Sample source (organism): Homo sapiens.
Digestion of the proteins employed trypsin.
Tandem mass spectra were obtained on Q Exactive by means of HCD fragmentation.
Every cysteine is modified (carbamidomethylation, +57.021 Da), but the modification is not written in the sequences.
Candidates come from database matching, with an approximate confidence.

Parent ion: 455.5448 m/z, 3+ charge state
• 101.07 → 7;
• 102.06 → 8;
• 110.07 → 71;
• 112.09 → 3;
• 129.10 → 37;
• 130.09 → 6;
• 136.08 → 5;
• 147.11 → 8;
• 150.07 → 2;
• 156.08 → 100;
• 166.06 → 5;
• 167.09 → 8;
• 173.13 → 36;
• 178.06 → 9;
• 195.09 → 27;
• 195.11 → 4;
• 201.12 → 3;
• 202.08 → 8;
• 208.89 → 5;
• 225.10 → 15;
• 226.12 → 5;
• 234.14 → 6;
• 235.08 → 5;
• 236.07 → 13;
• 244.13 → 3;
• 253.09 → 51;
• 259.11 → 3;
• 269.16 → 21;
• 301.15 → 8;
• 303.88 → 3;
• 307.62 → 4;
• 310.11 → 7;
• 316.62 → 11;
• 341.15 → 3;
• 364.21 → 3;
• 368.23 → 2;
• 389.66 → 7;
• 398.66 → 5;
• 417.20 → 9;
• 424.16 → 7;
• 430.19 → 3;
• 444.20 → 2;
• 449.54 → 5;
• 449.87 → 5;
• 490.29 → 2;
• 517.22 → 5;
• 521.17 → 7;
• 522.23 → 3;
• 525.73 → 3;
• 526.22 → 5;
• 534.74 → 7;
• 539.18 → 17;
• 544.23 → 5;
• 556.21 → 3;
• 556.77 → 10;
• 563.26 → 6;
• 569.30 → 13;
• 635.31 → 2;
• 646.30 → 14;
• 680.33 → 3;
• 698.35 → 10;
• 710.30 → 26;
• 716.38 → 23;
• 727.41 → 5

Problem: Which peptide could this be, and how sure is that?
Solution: DHGNDKESNVLH (prob. 0.99)

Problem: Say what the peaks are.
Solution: {"y1": 156.08, "imm. H": 110.07, "b2": 253.09, "int(HG)": 195.09, "y2": 269.16, "b5": 539.18, "a2": 225.10, "y5": 569.30, "y6": 698.35, "y10++": 556.77, "y11+++": 417.20, "int(SNV)": 301.15, "int(HG-CO)": 167.09, "imm. E": 102.06, "int(SN)": 202.08, "b5-H2O": 521.17, "b3": 310.11, "b7-H2O++": 389.66, "b4": 424.16, "precursor-NH3+++": 449.87, "b2-H2O": 235.08, "precursor-H2O+++": 449.54, "b7++": 398.66, "int(DK)": 244.13, "int(ESNV)": 430.19, "y6-H2O": 680.33, "y3": 368.23}